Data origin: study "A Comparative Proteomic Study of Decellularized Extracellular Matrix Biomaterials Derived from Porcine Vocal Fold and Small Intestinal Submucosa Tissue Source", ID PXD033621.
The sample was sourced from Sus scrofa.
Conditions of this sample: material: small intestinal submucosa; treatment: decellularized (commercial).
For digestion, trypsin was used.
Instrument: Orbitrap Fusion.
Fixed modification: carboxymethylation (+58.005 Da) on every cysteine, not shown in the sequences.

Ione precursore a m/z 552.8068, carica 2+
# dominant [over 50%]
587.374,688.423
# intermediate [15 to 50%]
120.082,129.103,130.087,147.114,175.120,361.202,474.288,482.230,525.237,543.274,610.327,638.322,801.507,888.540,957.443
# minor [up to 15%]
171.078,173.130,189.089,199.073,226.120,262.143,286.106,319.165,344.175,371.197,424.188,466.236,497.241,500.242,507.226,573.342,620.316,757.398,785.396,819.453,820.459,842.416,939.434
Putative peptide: ESSLTLLWR (0.99)
Calculated monoisotopic mass: 1103.5975 Da; Cleavages seen: 7 of 8; Order not shown by the fragments: E1-S2
Assignments: 175.120 -> y1 | 361.202 -> y2 | 474.288 -> y3 | 587.374 -> y4 | 688.423 -> y5 | 801.507 -> y6 | 888.540 -> y7 | 344.175 -> y2-NH3 | 199.073 -> b2-H2O | 286.106 -> b3-H2O | 500.242 -> b5-H2O | 189.089 -> a2